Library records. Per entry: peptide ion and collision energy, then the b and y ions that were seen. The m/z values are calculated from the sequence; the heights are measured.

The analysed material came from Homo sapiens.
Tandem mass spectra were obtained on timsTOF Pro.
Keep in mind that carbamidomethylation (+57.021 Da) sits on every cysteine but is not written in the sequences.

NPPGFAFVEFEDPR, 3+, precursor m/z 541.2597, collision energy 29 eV
272.172 ... 48 (y2)
366.177 ... 23 (b4)
516.241 ... 42 (y4)
584.283 ... 35 (b6)
657.312 ... 21 (y11++)
663.310 ... 100 (y5)
731.351 ... 32 (b7)
792.352 ... 37 (y6)
830.420 ... 48 (b8)
959.462 ... 24 (b9)

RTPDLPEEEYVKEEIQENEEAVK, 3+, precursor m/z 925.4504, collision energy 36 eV
470.236 ... 100 (b4)
583.320 ... 78 (b5)
793.888 ... 84 (b13++)
938.458 ... 94 (b8)
946.448 ... 58 (y8)

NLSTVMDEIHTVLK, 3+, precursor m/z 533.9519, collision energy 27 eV
359.265 ... 72 (y3)
460.313 ... 38 (y4)
477.766 ... 100 (y8++)
543.287 ... 49 (y9++)
592.821 ... 41 (y10++)
597.372 ... 53 (y5)
643.345 ... 69 (y11++)
686.861 ... 38 (y12++)
710.456 ... 22 (y6)
743.403 ... 55 (y13++)
839.499 ... 38 (y7)
954.525 ... 40 (y8)
1085.566 ... 29 (y9)

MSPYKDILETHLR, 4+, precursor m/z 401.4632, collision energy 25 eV
288.203 ... 79 (y2)
384.722 ... 80 (y6++)
425.262 ... 31 (y3)
441.264 ... 62 (y7++)
526.310 ... 60 (y4)
655.352 ... 59 (y5)
768.436 ... 100 (y6)
881.520 ... 57 (y7)
996.547 ... 33 (y8)

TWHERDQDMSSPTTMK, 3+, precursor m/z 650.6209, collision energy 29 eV
379.201 ... 78 (y3)
425.193 ... 9 (b3)
534.728 ... 100 (b8++)
577.301 ... 72 (y5)
751.365 ... 39 (y7)
763.335 ... 57 (y13++)
831.864 ... 53 (y14++)
882.406 ... 64 (y8)

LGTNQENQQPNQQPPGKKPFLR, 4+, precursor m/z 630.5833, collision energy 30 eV
288.203 ... 40 (y2)
386.203 ... 60 (b4)
471.798 ... 68 (y8++)
514.262 ... 99 (b5)
520.324 ... 37 (y9++)
532.324 ... 75 (y4)
643.305 ... 100 (b6)
648.383 ... 40 (y11++)
660.419 ... 51 (y5)
705.404 ... 68 (y12++)
753.931 ... 51 (y13++)
757.348 ... 68 (b7)
817.960 ... 73 (y14++)
845.536 ... 31 (y7)
881.989 ... 60 (y15++)
942.588 ... 22 (y8)
1013.465 ... 17 (b9)
1039.641 ... 42 (y9)

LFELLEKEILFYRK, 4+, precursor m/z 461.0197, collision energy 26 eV
466.277 ... 100 (y3)
613.346 ... 77 (y4)
726.430 ... 91 (y5)
726.435 ... 51 (y11++)
873.508 ... 64 (b7)
968.556 ... 67 (y7)

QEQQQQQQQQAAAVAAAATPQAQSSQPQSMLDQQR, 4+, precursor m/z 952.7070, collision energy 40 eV
659.347 ... 100 (y5)
766.860 ... 68 (y13++)
877.420 ... 48 (y7)
898.401 ... 86 (b7)
965.458 ... 27 (y17++)
1005.478 ... 48 (y8)
1102.531 ... 97 (y9)

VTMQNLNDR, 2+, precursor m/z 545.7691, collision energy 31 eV
201.123 ... 3 (b2)
290.146 ... 4 (y2)
332.164 ... 1 (b3)
404.189 ... 21 (y3)
460.222 ... 3 (b4)
517.273 ... 32 (y4)
574.265 ... 2 (b5)
631.316 ... 84 (y5)
687.349 ... 4 (b6)
759.374 ... 100 (y6)
801.392 ... 2 (b7)
890.415 ... 70 (y7)
916.419 ... 3 (b8)
991.463 ... 24 (y8)

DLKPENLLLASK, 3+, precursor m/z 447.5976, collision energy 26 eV
229.118 ... 30 (b2)
234.145 ... 15 (y2)
305.182 ... 43 (y3)
322.721 ... 43 (y6++)
418.266 ... 100 (y4)
531.350 ... 36 (y5)
554.324 ... 31 (b10++)
556.837 ... 30 (y10++)
583.309 ... 19 (b5)
644.434 ... 11 (y6)
697.352 ... 22 (b6)
810.436 ... 19 (b7)
984.572 ... 7 (y9)